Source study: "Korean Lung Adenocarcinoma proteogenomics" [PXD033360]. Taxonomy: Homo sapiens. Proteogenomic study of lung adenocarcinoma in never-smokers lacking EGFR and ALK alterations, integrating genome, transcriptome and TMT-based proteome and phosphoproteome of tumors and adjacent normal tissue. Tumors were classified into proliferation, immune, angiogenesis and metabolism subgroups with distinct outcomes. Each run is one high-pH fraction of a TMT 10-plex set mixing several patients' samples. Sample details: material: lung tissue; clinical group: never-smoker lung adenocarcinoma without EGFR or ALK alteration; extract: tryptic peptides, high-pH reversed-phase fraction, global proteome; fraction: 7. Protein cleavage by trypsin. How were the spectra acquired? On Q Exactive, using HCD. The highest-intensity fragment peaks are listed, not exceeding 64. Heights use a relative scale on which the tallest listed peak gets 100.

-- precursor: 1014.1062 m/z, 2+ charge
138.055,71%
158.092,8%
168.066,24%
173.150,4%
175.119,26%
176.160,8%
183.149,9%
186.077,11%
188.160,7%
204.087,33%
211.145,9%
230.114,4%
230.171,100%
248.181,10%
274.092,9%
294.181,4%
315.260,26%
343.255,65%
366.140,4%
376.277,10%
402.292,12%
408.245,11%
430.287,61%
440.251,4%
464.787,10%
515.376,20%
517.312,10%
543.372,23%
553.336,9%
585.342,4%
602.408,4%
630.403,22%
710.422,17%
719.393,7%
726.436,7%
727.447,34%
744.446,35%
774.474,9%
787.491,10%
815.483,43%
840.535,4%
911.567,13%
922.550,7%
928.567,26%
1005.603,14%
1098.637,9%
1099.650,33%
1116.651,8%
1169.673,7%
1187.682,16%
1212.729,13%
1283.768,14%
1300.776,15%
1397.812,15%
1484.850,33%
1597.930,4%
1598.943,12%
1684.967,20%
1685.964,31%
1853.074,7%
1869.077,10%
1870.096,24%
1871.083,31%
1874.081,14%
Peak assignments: whole tag (230.171); b1 (343.255); b2 (430.287); b6 (815.483); b5 (744.446); y6 (727.447); y10 (1099.650); y14 (1484.850); y16 isotope (1685.964); b7 (928.567); y1 (175.119); a1 (315.260); b3 (543.372); b4 (630.403); a3 (515.376); y16 (1684.967); y6-NH3 (710.422); b10 (1187.682); b11 (1300.776); b12 (1397.812); precursor-NH3 2+ (1005.603); y12 (1283.768); y11 (1212.729); y8 (911.567); a2 (402.292); y4 (517.312); a6 (787.491); internal PLTQL (553.336); internal LP (211.145); internal LP-CO (183.149); b9-H2O (1098.637); b9 (1116.651); y1-NH3 (158.092); b5-H2O (726.436); b10-H2O (1169.673); y7 (840.535); a4 (602.408); internal TQ (230.114); y15 (1597.930); internal PLTQ (440.251)
Putative peptide: [TMT6plex]-LSLSNAISTALPLTQLR
Est. probability: 99%
Mods: a TMT 6/10/11-plex tag on the N-terminus | Monoisotopic mass: 2026.1989 Da | Matched intensity: 71% | Backbone bonds with an ion: 13 of 16 | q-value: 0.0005 | Precursor neutral mass: 2026.198 Da | Residues whose order the peaks leave open: S8-T9, T14-L16